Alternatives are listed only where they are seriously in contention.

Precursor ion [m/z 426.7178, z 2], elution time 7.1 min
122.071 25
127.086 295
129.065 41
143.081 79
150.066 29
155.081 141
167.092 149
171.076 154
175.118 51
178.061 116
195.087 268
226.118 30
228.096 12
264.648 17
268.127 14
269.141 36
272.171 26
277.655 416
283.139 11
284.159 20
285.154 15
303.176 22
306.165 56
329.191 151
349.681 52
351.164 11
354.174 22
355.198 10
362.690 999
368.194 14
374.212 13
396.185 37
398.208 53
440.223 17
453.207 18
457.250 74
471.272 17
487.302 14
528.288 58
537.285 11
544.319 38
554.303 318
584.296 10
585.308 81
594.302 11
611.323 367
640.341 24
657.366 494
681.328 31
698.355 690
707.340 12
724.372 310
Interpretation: GAP[Oxidation]GPQGPR, 90%
Modified residues: oxidation on P3
Molecular formula: C35H57N13O12
Monoisotopic mass: 851.4250 Da
Intensity explained: 63%
From protein: Collagen alpha-1(III) chain (COL3A1, P02461)
Organism: Homo sapiens
Observed mass: 851.421 Da
Order not shown by the fragments: none
Annotated peaks: 175.118 [y_1], 272.171 [y_2], 329.191 [y_3], 457.250 [y_4], 554.303 [y_5], 277.655 [y_5^2], 611.323 [y_6], 306.165 [y_6^2], 724.372 [y_7], 362.690 [y_7^2], 398.208 [y_8^2], 129.065 [b_2], 396.185 [b_5], 440.223 [y_4-NH3], 269.141 [y_5-NH3^2], 594.302 [y_6-NH3], 707.340 [y_7-NH3], 354.174 [y_7-NH3^2], 368.194 [a_5], 127.086 [internal GP-CO], 143.081 [internal P[Oxidation]G-CO], 155.081 [internal GP], 171.076 [internal P[Oxidation]G], 226.118 [internal PQ], 268.127 [internal P[Oxidation]GP], 283.139 [internal GPQ], 453.207 [internal P[Oxidation]GPQG]

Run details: The enzyme used for digestion was trypsin. Data were collected on LTQ Orbitrap Velos.